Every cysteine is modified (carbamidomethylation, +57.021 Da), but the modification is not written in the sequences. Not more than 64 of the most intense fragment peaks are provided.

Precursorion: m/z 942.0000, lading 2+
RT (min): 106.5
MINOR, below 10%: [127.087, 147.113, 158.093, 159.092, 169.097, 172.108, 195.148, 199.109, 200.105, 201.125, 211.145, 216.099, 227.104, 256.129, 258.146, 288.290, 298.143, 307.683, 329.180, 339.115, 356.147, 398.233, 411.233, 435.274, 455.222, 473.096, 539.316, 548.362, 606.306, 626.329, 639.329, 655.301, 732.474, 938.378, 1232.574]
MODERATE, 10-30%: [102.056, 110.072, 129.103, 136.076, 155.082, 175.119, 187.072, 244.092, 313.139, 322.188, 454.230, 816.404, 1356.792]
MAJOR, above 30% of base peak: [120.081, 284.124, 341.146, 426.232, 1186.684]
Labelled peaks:
- y1, 175.119
- y2, 322.188
- y3, 435.274
- y4, 548.362
- y6, 732.474
- y10, 1186.684
- y12, 1356.792
- b2, 244.092
- b3, 341.146
- y1-NH3, 158.093
- a2, 216.099
- internal PG-CO, 127.087
- internal PG, 155.082
- internal GE, 187.072
- internal EP-CO, 199.109
- internal LP, 211.145
- internal EP, 227.104
- internal EPG, 284.124
- internal PEE, 356.147
- internal PGEGL, 454.230
- immonium E, 102.056
- immonium F, 120.081
Plausible peptides:
#1 (+43.01)-AEPGEGLPEEVLALIFR (confidence 0.99)
Mass error: +1.0 ppm
Explained intensity: 62%
Protein: F-box/LRR-repeat protein 8 (FBXL8, Q96CD0)
Location: 2-18
Protein's organism: Homo sapiens
Measured neutral mass: 1881.985 Da

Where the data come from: Organism(s): Homo sapiens. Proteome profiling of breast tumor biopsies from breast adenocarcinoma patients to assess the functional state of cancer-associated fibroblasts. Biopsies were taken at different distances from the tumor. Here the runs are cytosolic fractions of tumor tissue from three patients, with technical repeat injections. The proteins were cleaved with trypsin. Fragmentation | HCD.